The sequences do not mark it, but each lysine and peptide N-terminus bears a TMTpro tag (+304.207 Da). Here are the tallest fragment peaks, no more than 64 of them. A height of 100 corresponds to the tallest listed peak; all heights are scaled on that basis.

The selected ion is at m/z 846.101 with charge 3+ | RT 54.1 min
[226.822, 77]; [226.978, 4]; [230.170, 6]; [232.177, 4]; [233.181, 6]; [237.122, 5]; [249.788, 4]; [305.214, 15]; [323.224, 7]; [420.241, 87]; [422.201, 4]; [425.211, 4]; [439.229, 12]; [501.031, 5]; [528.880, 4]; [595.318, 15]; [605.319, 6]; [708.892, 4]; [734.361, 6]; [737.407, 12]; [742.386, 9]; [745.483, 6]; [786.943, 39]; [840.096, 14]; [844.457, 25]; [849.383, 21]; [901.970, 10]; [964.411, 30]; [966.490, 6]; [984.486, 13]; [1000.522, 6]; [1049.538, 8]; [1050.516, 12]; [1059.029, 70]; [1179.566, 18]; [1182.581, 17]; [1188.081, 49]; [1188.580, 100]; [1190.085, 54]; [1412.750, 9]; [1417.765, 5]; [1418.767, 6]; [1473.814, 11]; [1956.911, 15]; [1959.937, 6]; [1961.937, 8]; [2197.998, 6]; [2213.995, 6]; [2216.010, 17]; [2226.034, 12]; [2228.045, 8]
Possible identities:
#1 N[Deamidated]GQEDDVGKNQFGVTYR, 99%
Monoisotopic mass: 2535.2851 Da
Share of listed intensity explained: 48%
Protein match: Outer membrane protein beta-barrel domain-containing protein (Bd1100, Q6MNX7)
Protein's organism: Bdellovibrio bacteriovorus
Order not fixed by the main ion series: G2-Q3, N10-Q11, G13-V14, T15-R17
Matched peaks: 305.21: intact tag | 420.24: b1 | 422.20: y3-NH3 | 439.23: y3 | 595.32: y5 | 605.32: b3 | 708.89: y9++ | 734.36: b4 | 737.41: y10++ | 742.39: y6 | 786.94: y11++ | 840.10: precursor-H2O+++ | 844.46: y12++ | 849.38: b5 | 901.97: y13++ | 964.41: b6 | 966.49: y14++ | 984.49: y8 | 1049.54: b14++ | 1050.52: y16-NH3++ | 1059.03: y16++ | 1473.81: y10

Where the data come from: The peptides come from proteins digested with trypsin. Recorded on Orbitrap Fusion Lumos.